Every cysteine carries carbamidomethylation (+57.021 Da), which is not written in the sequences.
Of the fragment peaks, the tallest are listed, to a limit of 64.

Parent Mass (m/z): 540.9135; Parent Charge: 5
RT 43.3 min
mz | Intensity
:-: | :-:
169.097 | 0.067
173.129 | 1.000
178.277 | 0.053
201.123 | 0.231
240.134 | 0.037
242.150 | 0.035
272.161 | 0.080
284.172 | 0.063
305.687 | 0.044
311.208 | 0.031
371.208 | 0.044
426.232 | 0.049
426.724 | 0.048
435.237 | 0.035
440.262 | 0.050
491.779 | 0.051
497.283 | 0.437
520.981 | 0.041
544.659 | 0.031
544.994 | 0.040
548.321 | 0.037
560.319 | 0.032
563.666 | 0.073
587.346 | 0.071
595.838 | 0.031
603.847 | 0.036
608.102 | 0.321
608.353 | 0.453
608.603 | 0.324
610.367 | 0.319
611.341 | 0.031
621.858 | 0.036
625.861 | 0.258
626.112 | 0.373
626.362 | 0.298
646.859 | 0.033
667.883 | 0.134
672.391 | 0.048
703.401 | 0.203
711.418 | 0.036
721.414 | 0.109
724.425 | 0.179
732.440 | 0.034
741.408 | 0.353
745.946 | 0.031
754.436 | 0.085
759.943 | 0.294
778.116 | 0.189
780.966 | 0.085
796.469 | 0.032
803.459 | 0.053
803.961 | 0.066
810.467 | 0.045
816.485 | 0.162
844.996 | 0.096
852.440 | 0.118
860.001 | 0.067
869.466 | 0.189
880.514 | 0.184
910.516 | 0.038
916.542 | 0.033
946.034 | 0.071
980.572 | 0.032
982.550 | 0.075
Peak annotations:
ion	m/z
internal AP	169.097
a2	173.129
b2	201.123
internal APA	240.134
internal LQ	242.150
b3	272.161
y2	284.172
y6(2+)	305.687
y7(2+)	371.208
y8-NH3(2+)	426.724
y8(2+)	435.237
y4	440.262
y9(2+)	491.779
y5	497.283
y10(2+)	548.321
y6	610.367
y19(3+)	672.391
y20(3+)	721.414
y7	741.408
b22(3+)	754.436
y22(3+)	778.116
b16(2+)	803.459
b16(2+)+i	803.961
y23(3+)	810.467
y8-NH3	852.440
b17(2+)	860.001
y8	869.466
b18(2+)	916.542
b19(2+)	980.572
y9	982.550
Ranked matches: {"SIAPAVFGHEAVKKGILLQMLGGVHK": "almost certain"}
Modified residues: none | Chemical formula: C124H206N34O31S | Monoisotopic mass: 2699.5309 Da | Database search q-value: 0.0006 | Source protein: DNA replication licensing factor MCM6 (MCM6, P53091) | Position in protein: 532-557

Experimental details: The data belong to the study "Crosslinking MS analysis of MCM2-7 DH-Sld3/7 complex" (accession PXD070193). The sample was obtained from Saccharomyces cerevisiae. The protease here was trypsin. Recorded on Orbitrap Fusion Lumos.